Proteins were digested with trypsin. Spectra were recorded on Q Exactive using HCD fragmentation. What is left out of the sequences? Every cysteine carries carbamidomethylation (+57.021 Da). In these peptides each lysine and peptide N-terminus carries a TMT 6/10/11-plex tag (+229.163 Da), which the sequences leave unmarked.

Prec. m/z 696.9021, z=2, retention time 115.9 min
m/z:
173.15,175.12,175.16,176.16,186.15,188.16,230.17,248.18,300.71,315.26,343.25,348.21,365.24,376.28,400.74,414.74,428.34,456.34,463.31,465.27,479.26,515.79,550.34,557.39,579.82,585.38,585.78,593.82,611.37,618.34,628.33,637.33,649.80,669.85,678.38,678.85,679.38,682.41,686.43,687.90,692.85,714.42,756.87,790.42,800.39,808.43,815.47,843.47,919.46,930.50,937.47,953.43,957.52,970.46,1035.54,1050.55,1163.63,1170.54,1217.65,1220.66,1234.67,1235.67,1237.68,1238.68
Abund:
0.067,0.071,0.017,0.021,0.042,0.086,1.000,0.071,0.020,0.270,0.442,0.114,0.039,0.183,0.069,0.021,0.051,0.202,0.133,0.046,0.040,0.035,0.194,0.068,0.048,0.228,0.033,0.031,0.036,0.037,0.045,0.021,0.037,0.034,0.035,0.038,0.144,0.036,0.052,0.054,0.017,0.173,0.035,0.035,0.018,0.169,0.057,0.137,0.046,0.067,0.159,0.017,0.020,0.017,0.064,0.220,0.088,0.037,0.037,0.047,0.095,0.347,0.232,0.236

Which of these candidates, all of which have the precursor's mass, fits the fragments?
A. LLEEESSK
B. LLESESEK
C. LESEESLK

Choose A, LLEEESSK.

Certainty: 0.99
Fragment ions:
- 230.17: tag ion
- 343.25: b1
- 315.26: a1
- 585.38: b3
- 1050.55: y7
- 456.34: b2
- 550.34: y3
- 376.28: y1
- 714.42: b4
- 808.43: y5
- 937.47: y6
- 679.38: y4
- 843.47: b5
- 463.31: y2
- 557.39: a3
- 930.50: b6
- 815.47: a5
- 687.90: parent-18(2+)
- 686.43: a4
- 428.34: a2
- 919.46: y6-18
- 790.42: y5-18